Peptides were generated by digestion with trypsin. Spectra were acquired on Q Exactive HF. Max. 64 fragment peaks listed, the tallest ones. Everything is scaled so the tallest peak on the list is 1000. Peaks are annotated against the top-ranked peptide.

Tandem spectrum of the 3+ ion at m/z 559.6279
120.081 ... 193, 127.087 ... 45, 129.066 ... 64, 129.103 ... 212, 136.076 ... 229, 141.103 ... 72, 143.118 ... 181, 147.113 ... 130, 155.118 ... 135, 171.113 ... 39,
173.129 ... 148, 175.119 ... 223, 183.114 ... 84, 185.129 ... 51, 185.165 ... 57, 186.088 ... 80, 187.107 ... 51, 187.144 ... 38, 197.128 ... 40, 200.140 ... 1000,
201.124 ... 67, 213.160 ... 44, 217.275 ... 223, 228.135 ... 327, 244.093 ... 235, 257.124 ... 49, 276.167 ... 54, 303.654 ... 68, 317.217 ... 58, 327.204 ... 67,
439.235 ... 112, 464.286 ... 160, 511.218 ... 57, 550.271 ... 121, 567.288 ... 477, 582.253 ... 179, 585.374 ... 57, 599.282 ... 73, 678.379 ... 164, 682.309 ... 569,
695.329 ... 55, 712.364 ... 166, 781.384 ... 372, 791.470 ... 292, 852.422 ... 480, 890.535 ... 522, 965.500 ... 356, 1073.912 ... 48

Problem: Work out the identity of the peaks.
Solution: 175.119: y1 +R, 276.167: y2 +T, 439.235: y3 +Y, 567.288: y4 +Q, 781.384: y6 +VD, 852.422: y7 +A, 965.500: y8 +L, 129.066: b2 +AG, 244.093: b3 +D, 599.282: b7, 712.364: b8 +L, 511.218: b6-NH3, 582.253: b7-NH3, 143.118: internal VA-CO, 171.113: internal VA, 185.129: internal AL, 186.088: internal AN, 257.124: internal ANA, 136.076: imm(Y)

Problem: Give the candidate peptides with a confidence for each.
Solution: AGDVANALLAVDQYTR
Chance of being right: 90%
Another precursor seems to contribute: NIVLVDFGLK/2 at m/z 559.33, with 147.113: y1, 228.135: b2, 317.217: y3, 327.204: b3, 464.286: y4, 678.379: y6, 791.470: y7, 890.535: y8